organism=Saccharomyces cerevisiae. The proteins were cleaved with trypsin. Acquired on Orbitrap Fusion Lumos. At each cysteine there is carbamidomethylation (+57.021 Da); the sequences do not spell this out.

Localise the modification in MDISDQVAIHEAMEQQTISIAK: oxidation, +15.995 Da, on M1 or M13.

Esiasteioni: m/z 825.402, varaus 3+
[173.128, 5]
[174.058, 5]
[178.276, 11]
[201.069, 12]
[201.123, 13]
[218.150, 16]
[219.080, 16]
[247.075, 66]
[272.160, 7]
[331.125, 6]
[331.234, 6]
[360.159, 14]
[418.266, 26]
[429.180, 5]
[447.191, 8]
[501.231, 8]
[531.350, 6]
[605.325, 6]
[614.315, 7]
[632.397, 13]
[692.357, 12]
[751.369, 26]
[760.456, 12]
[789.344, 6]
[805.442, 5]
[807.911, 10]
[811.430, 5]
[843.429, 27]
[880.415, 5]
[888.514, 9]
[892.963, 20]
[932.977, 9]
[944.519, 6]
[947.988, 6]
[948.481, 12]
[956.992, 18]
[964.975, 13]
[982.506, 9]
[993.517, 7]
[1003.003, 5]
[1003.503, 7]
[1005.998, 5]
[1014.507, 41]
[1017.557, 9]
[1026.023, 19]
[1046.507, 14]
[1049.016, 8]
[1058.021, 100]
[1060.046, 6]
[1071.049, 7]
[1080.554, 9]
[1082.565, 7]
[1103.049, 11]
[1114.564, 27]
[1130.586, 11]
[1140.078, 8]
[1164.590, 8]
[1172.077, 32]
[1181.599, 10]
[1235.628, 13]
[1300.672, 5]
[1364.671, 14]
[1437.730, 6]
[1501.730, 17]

ion(s): b2 at 247.075, y18++ at 1014.507 and y19++ at 1058.021 | fits: M13 | does not fit: M1. The modification is placed on M13, which gives MDISDQVAIHEAM(+15.99)EQQTISIAK.

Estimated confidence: near certain, 99%
What each peak is: y2-NH3 = 201.12; y2 = 218.15; a2 = 219.08; b2 = 247.08; internal SIA = 272.16; internal SDQ = 331.13; y3 = 331.23; b3 = 360.16; y4 = 418.27; b4-H2O = 429.18; b4 = 447.19; y5 = 531.35; y6 = 632.40; y13++ = 751.37; y7 = 760.46; b7 = 789.34; y14++ = 807.91; y15-CH4SO++ = 811.43; y15++ = 843.43; y8 = 888.51; y16++ = 892.96; y17-H2O++ = 947.99; y17-NH3++ = 948.48; y17++ = 956.99; y18-CH4SO++ = 982.51; y18-NH3++ = 1006.00; y18++ = 1014.51; y9 = 1017.56; y19-CH4SO++ = 1026.02; y19-H2O++ = 1049.02; y19++ = 1058.02; y20-CH4SO++ = 1082.57; y20++ = 1114.56; y21-CH4SO++ = 1140.08; y10 = 1164.59; y21++ = 1172.08; y11 = 1235.63; y12-CH4SO = 1300.67; y12 = 1364.67; y13-CH4SO = 1437.73; y13 = 1501.73